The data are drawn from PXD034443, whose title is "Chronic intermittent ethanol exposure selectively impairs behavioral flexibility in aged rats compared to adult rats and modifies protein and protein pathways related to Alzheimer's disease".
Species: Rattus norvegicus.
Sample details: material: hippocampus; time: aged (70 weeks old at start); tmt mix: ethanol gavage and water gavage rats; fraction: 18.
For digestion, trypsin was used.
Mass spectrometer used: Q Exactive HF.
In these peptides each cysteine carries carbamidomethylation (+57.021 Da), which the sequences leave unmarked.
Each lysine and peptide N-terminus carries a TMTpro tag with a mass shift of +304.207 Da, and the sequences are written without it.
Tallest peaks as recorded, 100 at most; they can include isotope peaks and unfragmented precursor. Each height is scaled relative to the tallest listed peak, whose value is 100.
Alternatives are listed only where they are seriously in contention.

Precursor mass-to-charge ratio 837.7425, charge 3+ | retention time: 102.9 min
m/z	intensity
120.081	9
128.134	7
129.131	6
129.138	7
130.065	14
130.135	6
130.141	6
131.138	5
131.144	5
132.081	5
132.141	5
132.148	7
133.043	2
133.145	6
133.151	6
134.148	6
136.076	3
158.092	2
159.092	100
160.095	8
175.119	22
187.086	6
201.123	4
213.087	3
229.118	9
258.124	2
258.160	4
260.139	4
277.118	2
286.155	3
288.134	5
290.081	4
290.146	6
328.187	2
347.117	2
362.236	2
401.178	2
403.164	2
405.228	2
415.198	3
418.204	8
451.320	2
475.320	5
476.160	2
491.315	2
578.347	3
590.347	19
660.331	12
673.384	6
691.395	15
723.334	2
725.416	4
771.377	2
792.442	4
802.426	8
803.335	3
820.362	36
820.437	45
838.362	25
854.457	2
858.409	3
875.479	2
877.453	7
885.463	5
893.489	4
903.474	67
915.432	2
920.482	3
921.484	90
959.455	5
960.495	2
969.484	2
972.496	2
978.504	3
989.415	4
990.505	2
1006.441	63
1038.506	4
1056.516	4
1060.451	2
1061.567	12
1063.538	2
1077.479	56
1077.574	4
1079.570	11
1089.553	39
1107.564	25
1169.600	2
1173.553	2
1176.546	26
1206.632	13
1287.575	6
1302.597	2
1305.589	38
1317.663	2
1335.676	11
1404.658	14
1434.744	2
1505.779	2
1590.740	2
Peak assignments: 128.134 is reporter, 129.131 is reporter, 129.138 is reporter, 130.135 is reporter, 130.141 is reporter, 131.138 is reporter, 131.144 is reporter, 132.141 is reporter, 132.148 is reporter, 133.043 is immonium C(cam), 133.145 is reporter, 133.151 is reporter, 134.148 is reporter, 158.092 is y1-NH3, 159.092 is immonium W, 160.095 is immonium W isotope, 175.119 is y1, 201.123 is internal-LD-CO, 229.118 is internal-LD, 258.124 is internal-AW, 258.160 is internal-WV-CO, 260.139 is internal-TW-CO, 286.155 is internal-WV, 288.134 is internal-TW, 290.081 is internal-CE, 290.146 is y2, 328.187 is internal-VEV, 347.117 is internal-WC, 362.236 is b1, 401.178 is y3-NH3, 403.164 is internal-CEL, 415.198 is internal-WVE, 418.204 is y3, 475.320 is b2, 476.160 is internal-WCE, 590.347 is b3, 660.331 is y5, 673.384 is b4-H2O, 691.395 is b4, 792.442 is a5, 802.426 is b5-H2O, 803.335 is y6-NH3, 820.362 is y6, 820.437 is b5, 893.489 is a6, 903.474 is b6-H2O, 921.484 is b6, 989.415 is y7-NH3, 1006.441 is y7, 1060.451 is y8-NH3, 1077.479 is y8, 1079.570 is a7, 1089.553 is b7-H2O, 1107.564 is b7, 1176.546 is y9, 1206.632 is b8, 1287.575 is y10-H2O, 1305.589 is y10, 1317.663 is b9-H2O, 1335.676 is b9, 1404.658 is y11, 1434.744 is b10, 1505.779 is b11, 1590.740 is y12
ID: GLDTETWVEVAWCELQDR (confidence 99%)
Mods: only the fixed ones; Molecular formula: C104[13C]7H168N26[15N]2O36S; Matched intensity: 85%; Bond coverage: 16 of 17; Neutral mass: 2510.206 Da; Order taken from the database: E14-L15